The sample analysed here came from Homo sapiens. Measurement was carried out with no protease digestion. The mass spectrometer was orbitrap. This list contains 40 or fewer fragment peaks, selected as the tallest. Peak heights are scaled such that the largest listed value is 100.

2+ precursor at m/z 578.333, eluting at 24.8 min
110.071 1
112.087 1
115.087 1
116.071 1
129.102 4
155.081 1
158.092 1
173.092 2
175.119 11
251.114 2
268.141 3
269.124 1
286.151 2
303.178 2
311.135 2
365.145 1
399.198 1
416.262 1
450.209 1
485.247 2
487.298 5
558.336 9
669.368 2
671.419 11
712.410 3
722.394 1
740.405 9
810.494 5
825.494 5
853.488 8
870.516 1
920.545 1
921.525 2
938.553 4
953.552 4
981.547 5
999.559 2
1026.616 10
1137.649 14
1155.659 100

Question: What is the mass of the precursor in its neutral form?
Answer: Multiplying (m/z − 1.00728) by 2 gives a neutral mass of 1154.651 Da.

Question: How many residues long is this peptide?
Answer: 10 residues long.

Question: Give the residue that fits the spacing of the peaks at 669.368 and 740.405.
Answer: The gap amounts to 71.037; the matching residue is alanine (A) at residue mass 71.037.

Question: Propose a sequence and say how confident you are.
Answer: EAQRLAAIQR 99%

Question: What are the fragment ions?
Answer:
prec: 1155.659
y6: 671.419
y1: 175.119
y9: 1026.616
b7: 740.405
y5: 558.336
b8: 853.488
a8: 825.494
y4: 487.298
b9: 981.547
y7-NH3: 810.494
a9: 953.552
y8-NH3: 938.553
a7: 712.410
a2: 173.092
y2-NH3: 286.151
b4: 485.247
b3-H2O: 311.135
b6: 669.368
y2: 303.178
y3: 416.262
immonium R-NH3: 112.087
y1-NH3: 158.092
b7-H2O: 722.394

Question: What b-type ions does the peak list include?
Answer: b4, b6, b7, b8 and b9.